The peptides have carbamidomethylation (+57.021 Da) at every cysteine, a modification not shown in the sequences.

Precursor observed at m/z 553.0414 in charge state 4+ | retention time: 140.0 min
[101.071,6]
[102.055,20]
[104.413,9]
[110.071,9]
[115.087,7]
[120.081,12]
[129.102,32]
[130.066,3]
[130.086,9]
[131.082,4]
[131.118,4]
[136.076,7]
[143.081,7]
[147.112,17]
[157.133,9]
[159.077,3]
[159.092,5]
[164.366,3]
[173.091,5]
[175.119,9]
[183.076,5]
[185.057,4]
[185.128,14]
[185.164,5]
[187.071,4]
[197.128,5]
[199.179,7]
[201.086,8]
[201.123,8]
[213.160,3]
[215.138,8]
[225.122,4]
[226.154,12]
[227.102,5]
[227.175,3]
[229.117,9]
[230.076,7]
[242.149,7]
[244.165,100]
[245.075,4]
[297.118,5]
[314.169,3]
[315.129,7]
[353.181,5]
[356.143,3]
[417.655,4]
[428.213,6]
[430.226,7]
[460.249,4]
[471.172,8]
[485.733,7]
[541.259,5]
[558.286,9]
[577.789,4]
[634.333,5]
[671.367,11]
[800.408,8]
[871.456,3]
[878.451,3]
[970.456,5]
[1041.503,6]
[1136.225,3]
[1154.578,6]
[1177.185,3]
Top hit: KRGGTPEEDLALAAELQADPK
Confidence: confident
Chemical formula: C94H157N27O34 | Calculated monoisotopic mass: 2208.1386 Da | Backbone bonds with an ion: 11 of 20 | Source protein: Anthranilate synthase component 1 (trpE, A0ABR4RLE2) | Taxon: Bordetella bronchiseptica
Ions assigned:
147.112  y1
244.165  y2
430.226  y4
558.286  y5
671.367  y6
800.408  y7
871.456  y8
428.213  b8(2+)
970.456  b9
485.733  b9(2+)
1154.578  b11
577.789  b11(2+)
634.333  b12(2+)
129.102  y1-18
130.086  y1-17
226.154  y2-18
541.259  y5-17
314.169  internal-AEL
315.129  internal-QAD
356.143  internal-PEE
471.172  internal-PEED
101.071  imm(Q)
102.055  imm(E)

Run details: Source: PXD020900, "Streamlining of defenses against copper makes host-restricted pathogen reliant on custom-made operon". This sample is of Bordetella bronchiseptica origin. Sample details: material: cells; medium: Stainer-Scholte medium. Digestion: trypsin. Spectrometer: Q Exactive.